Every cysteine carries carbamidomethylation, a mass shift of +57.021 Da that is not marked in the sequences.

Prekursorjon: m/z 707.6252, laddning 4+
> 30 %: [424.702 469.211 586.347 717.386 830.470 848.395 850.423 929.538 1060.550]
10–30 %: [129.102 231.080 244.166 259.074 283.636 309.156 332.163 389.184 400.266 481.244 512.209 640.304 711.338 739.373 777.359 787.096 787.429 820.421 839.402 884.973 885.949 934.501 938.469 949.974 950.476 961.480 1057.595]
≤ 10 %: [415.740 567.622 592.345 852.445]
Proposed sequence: (ac)-NEPIPPSALVKPNANDAQVLMWRPK
Posterior probability: 0.90
PTMs: acetylation on the N-terminus; Precursor error: -4.7 ppm; Bond coverage: 9 of 24
Ions assigned: 129.102 y1-H2O; 244.166 y2; 400.266 y3; 415.740 y6²⁺; 512.209 internal-PNAND; 586.347 y4; 717.386 y5; 820.421 y14²⁺; 830.470 y6; 850.423 b16²⁺; 885.949 b17²⁺; 929.538 y7; 949.974 b18²⁺; 950.476 b18²⁺ iso1; 1057.595 y8

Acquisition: organism=Homo sapiens. The proteins were cleaved with trypsin. Fragmentation technique: HCD.